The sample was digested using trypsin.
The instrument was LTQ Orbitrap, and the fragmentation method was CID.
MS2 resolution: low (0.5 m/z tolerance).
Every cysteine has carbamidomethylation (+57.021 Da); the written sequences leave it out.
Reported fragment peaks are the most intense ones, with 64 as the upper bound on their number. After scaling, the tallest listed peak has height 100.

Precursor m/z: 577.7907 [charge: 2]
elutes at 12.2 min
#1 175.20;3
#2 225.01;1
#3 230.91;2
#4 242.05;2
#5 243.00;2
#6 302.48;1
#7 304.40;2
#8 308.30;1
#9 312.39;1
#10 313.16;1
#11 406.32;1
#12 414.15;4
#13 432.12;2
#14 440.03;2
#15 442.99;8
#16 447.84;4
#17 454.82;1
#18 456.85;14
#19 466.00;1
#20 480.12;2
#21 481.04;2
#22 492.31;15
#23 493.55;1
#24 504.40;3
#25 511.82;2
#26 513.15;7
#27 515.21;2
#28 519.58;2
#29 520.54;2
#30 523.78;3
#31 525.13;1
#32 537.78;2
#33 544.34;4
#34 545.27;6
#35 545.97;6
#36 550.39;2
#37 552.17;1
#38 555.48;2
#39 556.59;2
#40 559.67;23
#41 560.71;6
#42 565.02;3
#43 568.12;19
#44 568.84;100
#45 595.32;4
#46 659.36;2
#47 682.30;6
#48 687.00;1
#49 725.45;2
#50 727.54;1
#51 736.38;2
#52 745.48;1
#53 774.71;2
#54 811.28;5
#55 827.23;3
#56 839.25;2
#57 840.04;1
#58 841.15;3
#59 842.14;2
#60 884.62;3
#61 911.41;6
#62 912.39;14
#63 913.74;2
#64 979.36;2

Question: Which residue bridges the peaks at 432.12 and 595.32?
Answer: It works out to 163.20, which fits tyrosine (Y) (residue mass 163.06).

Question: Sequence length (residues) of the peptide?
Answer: The peptide is 9 residues long.

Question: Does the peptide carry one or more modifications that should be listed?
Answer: No, none to report.

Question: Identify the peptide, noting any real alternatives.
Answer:
- ELTESYKER (confidence 99%)

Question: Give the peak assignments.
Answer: y1+ = 175.20, b2+ = 243.00, y3-H2O+ = 414.15, y3+ = 432.12, y7++ = 456.85, precursor-H2O++ = 568.84, y4+ = 595.32, y5+ = 682.30, y6+ = 811.28, y7+ = 912.39

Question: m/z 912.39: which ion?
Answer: The ion y7+ gives the peak at m/z 912.39; it corresponds to the last 7 residues (TESYKER), charge 1+.

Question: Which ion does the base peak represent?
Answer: m/z 568.84 represents precursor-H2O++, namely the whole peptide after loss of water.

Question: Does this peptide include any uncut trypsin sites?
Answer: 1 left uncut: after K7.

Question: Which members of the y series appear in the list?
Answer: y1, y3, y4, y5, y6 and y7.